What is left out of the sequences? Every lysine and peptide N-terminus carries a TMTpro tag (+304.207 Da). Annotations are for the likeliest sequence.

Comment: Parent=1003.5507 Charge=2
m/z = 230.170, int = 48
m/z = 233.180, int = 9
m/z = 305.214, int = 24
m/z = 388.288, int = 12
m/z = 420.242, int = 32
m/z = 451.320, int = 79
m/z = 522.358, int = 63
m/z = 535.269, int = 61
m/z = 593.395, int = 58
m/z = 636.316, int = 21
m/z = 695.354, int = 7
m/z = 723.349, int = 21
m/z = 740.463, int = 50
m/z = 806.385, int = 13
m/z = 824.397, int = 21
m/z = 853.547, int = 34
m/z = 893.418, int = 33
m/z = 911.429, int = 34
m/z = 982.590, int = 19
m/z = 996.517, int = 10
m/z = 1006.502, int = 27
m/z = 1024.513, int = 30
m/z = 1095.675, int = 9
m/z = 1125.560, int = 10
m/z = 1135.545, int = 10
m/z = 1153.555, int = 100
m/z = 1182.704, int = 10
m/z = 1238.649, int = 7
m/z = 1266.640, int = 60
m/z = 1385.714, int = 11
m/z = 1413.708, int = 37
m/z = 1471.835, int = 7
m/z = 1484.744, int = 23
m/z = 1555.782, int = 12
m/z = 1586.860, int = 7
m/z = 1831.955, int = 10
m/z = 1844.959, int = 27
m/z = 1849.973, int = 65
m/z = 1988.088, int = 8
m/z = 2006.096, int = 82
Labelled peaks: 451.320 [y1], 522.358 [y2], 593.395 [y3], 740.463 [y4], 853.547 [y5], 982.590 [y6], 1095.675 [y7], 1182.704 [y8], 1471.835 [y11], 1586.860 [y12], 420.242 [b1], 535.269 [b2], 636.316 [b3], 723.349 [b4], 824.397 [b5], 911.429 [b6], 1024.513 [b7], 1153.555 [b8], 1266.640 [b9], 1413.708 [b10], 1484.744 [b11], 1555.782 [b12], 806.385 [b5-H2O], 893.418 [b6-H2O], 1006.502 [b7-H2O], 1135.545 [b8-H2O], 695.354 [a4], 996.517 [a7], 1125.560 [a8], 1238.649 [a9], 1385.714 [a10], 2006.096 [precursor], 305.214 [whole tag]
Candidates, best first:
1. DDTSTSLELFAAK, 99%
Elemental formula: C76[13C]14H146N16[15N]4O30
Calculated mass: 2005.0865 Da
Precursor error: +0.2 ppm
Backbone bonds with an ion: 12 of 12
From protein: Titin (TTN, Q8WZ42)

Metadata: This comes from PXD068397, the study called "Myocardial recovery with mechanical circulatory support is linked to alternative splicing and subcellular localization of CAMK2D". Source organism: Homo sapiens. The sample was digested using trypsin. The mass spectrometer was Q Exactive HF-X. Charge deconvolution was applied to those fragments whose charge was readable.